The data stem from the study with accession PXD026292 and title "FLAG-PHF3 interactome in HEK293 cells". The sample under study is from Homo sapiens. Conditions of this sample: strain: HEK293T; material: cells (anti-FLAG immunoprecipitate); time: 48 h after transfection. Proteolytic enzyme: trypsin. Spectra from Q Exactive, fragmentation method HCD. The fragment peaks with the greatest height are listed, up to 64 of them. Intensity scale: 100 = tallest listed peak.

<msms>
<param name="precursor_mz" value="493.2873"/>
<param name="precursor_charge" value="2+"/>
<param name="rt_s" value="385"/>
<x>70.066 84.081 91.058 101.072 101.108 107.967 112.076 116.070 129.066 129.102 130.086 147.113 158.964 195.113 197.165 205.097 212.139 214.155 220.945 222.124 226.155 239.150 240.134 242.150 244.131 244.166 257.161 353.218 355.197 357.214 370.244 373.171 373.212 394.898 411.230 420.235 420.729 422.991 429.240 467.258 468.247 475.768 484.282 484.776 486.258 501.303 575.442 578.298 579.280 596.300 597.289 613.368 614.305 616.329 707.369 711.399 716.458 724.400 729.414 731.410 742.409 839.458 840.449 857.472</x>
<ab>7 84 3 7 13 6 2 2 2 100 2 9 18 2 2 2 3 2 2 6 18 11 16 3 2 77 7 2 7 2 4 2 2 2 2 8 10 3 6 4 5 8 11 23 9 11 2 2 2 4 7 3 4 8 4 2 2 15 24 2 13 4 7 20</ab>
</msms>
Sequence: KQIDKEPK
P(correct): 0.99
Formula: C43H76N12O14; Monoisotopic mass: 984.5604 Da; Precursor mass error: -0.4 ppm; Share of listed intensity explained: 86%; Backbone bonds with an ion: 7 of 7; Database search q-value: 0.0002; From protein: PHD finger protein 3 (PHF3, Q92576); Measured neutral mass: 984.560 Da; Order not shown by the fragments: none
Fragment matches:
- immonium P, 70.066
- immonium K-NH3, 84.081
- immonium Q, 101.072
- a1, 101.108
- y1-H2O, 129.102
- y1-NH3, 130.086
- y1, 147.113
- y2-H2O, 226.155
- b2-H2O, 239.150
- b2-NH3, 240.134
- y4-H2O^2+, 242.150
- internal-DK, 244.131
- y2, 244.166
- b2, 257.161
- b3-NH3, 353.218
- y3-H2O, 355.197
- internal-IDK, 357.214
- b3, 370.244
- internal-DKE, 373.171
- y3, 373.212
- b7-H2O^2+, 411.230
- b7^2+, 420.235
- y7-NH3^2+, 420.729
- y7^2+, 429.240
- b4-H2O, 467.258
- b4-NH3, 468.247
- parent-H2O^2+, 484.282
- parent-NH3^2+, 484.776
- internal-IDKE, 486.258
- y4, 501.303
- b5, 613.368
- y5, 616.329
- y6-H2O, 711.399
- b6-H2O, 724.400
- y6, 729.414
- b6, 742.409
- b7, 839.458
- y7-NH3, 840.449
- y7, 857.472